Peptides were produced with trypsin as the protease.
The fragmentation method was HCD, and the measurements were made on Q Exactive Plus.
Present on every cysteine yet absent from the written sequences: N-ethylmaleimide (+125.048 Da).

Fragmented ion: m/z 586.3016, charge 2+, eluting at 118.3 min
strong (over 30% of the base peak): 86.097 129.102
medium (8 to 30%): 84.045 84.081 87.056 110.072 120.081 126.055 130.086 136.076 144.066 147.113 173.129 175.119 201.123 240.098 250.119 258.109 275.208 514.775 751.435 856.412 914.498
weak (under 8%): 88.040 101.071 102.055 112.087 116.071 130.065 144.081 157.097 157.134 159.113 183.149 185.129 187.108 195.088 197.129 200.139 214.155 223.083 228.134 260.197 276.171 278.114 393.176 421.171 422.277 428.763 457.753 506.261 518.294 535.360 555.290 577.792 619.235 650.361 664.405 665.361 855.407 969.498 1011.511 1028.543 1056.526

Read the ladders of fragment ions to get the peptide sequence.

The 2+ precursor at m/z 586.3016 corresponds to a neutral mass of 1170.589 Da.

Start at 19.018 (water plus a proton) and follow the y series from the C-terminus:
y1 147.113: +128.095 = K
y2 275.208: +128.095 = K
y3 422.277: +147.069 = F
y4 535.360: +113.083 = L/I
y5 664.405: +129.045 = E
y6 751.435: +87.030 = S
y7 914.498: +163.063 = Y
y8 1028.543: +114.045 = N
From: last y ion; to: whole peptide (MH+); difference: 143.05 = T with the terminal +42.01

b-ion ladder, read starting at the N-terminus, from a single proton (1.007):
b1 144.066: +143.059 = T with the terminal +42.01
b2 258.109: +114.043 = N
b3 421.171: +163.062 = Y

Peptide matched to the spectrum: (ac)-TNYSEIFKK, computed mass 1170.592 Da. These steps cannot tell L from I.

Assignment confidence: 99%
Assignments:
| m/z | ion |
|---|---|
| 147.113 | y1 +K |
| 275.208 | y2 +K |
| 422.277 | y3 +F |
| 535.360 | y4 +I |
| 664.405 | y5 +E |
| 751.435 | y6 +S |
| 914.498 | y7 +Y |
| 457.753 | y7++ |
| 1028.543 | y8 +N |
| 514.775 | y8++ |
| 144.066 | b1 +(ac)-T |
| 258.109 | b2 +N |
| 421.171 | b3 +Y |
| 129.102 | y1-H2O |
| 130.086 | y1-NH3 |
| 1011.511 | y8-NH3 |
| 506.261 | y8-NH3++ |
| 240.098 | b2-H2O |
| 619.235 | b5-H2O |
| 116.071 | a1 |
| 393.176 | a3 |
| 577.792 | precursor-NH3++ |
| 250.119 | int. NY-CO |
| 276.171 | int. FK |
| 278.114 | int. NY |
| 518.294 | int. EIFK |
| 84.045 | Imm-E-H2O |
| 84.081 | Imm-K-NH3 |
| 86.097 | Imm-L/I |
| 87.056 | Imm-N |
| 102.055 | Imm-E |
| 120.081 | Imm-F |
| 136.076 | Imm-Y |